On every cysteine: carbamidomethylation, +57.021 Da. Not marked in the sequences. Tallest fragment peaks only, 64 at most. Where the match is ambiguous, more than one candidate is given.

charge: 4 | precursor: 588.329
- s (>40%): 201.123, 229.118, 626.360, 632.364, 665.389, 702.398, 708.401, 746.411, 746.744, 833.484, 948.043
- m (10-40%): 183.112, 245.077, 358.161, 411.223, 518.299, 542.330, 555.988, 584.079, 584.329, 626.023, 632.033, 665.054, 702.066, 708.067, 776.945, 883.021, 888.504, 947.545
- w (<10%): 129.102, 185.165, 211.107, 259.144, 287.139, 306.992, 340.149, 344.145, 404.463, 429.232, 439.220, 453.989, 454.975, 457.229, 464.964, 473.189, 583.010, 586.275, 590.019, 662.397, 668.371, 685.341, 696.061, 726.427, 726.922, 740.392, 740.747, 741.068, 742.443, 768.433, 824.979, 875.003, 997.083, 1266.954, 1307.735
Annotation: y1-H2O 129.102, a2 201.123, b2-H2O 211.107, b2 229.118, int DE 245.077, b3-H2O 340.149, int DEV 344.145, b3 358.161, a4 429.232, b4-H2O 439.220, b4 457.229, int DEVE 473.189, y13³⁺ 518.299, y14³⁺ 555.988, prec-NH3⁴⁺ 584.079, prec-NH3⁴⁺ isotope 584.329, b5 586.275, y16³⁺ 632.033, y17³⁺ 665.054, y17³⁺ isotope 665.389, b6 685.341, y18³⁺ 708.067, y18³⁺ isotope 708.401, y12²⁺ 726.427, y19³⁺ 746.411, y19³⁺ isotope 746.744, y13-NH3²⁺ 768.433, y13²⁺ 776.945, y14-NH3²⁺ 824.979, y14²⁺ 833.484, y15²⁺ 883.021, y16²⁺ 947.545, y17²⁺ 997.083
Sequences that fit: {"LDEVEVLTENLRELKHTLAK": "90%"}
Mods: none | Molecular formula: C103H176N28O34 | Protein match: Rabenosyn-5 (RBSN, Q9H1K0) | Position in protein: 759-778 | Taxon: Homo sapiens

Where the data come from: Taxon: Homo sapiens. Digestion: trypsin. Fragmentation | HCD.